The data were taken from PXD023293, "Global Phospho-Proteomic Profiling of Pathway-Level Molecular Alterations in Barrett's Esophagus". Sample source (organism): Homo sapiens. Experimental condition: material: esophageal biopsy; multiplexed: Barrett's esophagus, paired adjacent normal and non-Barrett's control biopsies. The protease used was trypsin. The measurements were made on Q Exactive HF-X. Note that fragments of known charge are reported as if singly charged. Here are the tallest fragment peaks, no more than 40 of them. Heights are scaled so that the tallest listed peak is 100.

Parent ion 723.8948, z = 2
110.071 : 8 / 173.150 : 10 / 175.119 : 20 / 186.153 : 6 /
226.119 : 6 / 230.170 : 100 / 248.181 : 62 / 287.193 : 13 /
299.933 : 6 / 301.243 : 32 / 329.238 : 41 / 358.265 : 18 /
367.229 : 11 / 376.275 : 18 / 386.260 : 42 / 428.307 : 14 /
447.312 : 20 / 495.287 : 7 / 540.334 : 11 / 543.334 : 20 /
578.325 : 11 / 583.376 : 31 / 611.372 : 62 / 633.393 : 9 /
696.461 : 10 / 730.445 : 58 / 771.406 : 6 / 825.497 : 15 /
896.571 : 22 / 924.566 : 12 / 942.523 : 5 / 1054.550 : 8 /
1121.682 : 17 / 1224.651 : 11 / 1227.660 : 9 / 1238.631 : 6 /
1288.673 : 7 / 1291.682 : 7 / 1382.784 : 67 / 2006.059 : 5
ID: (tmt)-VM(ox)EETPNILR, 60%
Precursor neutral mass: 1445.775 Da
Fragment annotation: y_1 175.119, whole tag 230.170, a_1 301.243, b_1 329.238, b_5-CH4SO 771.406, y_9-CH4SO 1054.550